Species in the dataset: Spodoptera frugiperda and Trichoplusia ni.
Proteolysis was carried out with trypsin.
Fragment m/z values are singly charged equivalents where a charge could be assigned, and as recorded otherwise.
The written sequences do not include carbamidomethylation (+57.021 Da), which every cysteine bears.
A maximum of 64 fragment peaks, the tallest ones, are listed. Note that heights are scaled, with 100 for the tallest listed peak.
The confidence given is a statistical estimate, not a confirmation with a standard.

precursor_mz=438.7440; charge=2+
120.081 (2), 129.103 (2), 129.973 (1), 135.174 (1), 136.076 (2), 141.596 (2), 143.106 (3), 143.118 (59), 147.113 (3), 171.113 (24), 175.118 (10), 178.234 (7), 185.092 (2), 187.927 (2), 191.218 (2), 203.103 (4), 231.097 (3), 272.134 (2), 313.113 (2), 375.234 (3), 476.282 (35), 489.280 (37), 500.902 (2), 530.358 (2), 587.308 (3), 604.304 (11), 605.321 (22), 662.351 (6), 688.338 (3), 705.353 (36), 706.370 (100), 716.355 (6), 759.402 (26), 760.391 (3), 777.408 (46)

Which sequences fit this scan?
VATETSLR (confidence 99%)

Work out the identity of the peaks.
y1 = 175.118 | y3 = 375.234 | y4 = 476.282 | y5 = 605.321 | y6 = 706.370 | y7 = 777.408 | b2 = 171.113 | y5-H2O = 587.308 | y7-H2O = 759.402 | a2 = 143.118 | internal TE-CO = 203.103 | internal TE = 231.097

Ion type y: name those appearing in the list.
y1, y3, y4, y5, y6 and y7.

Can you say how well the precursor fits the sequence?
theoretical_mz=438.7429; error=+2.5 ppm.

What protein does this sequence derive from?
RuvB-like helicase (LOC118281057, A0A9R0EZE3, Spodoptera frugiperda), residues 392 to 399; it is shared, with other genes numbering 2.